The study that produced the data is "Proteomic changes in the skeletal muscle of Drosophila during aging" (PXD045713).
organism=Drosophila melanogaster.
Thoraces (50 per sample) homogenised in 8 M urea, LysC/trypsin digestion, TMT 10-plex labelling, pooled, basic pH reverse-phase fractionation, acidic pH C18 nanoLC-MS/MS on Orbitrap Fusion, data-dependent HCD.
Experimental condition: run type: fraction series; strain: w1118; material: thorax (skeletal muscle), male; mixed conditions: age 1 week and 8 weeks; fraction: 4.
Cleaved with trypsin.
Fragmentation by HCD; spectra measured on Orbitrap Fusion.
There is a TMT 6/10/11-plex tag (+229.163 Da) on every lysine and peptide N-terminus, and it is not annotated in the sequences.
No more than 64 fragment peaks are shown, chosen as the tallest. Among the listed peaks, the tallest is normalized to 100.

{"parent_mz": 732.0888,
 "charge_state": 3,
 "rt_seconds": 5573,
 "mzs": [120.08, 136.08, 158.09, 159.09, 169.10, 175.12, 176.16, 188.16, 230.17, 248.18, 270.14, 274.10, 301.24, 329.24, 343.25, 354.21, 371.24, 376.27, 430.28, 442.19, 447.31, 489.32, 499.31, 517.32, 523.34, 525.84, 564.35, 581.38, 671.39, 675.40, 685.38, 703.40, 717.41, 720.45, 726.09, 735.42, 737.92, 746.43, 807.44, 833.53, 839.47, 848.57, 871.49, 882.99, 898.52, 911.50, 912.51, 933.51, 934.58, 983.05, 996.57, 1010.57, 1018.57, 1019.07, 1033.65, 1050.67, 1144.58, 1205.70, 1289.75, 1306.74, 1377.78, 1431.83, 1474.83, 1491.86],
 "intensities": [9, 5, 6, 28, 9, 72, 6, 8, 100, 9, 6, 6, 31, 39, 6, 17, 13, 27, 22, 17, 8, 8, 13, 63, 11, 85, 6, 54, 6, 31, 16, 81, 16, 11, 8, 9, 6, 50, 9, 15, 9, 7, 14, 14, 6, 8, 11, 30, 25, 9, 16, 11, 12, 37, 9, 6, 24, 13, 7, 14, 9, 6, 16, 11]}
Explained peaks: y1 175.12, y3 371.24, y5 581.38, y9 1050.67, y9^2 525.84, y14 1491.86, y14^2 746.43, y15^2 839.47, y16^2 882.99, y17^2 933.51, b1 329.24, b2 430.28, b3 517.32, b4 703.40, b6 871.49, b9 1144.58, b13^2 807.44, b15^2 912.51, b17^2 1010.57, y1-NH3 158.09, y3-NH3 354.21, y5-NH3 564.35, y6-NH3 720.45, y7-NH3 833.53, y8-NH3 934.58, y9-NH3 1033.65, y11-NH3 1205.70, y12-NH3 1306.74, y13-NH3 1377.78, y14-NH3 1474.83, y14-NH3^2 737.92, b3-H2O 499.31, b4-H2O 685.38, a1 301.24, a3 489.32, a4 675.40, parent-H2O^3 726.09, internal PA 169.10, internal PAT 270.14, internal TGD 274.10, internal PATGD 442.19, W immonium 159.09, tag ion 230.17
Proposed sequence: VTSWPATGDVTLRPLPVR
ID confidence: confident
Could also be: none found
Elemental formula: C97[13C]4H165N26[15N]O27
Theoretical neutral mass: 2193.2473 Da
Order not shown by the fragments: P5-A6, T7-D9, V10-R13, P14-L15, P16-V17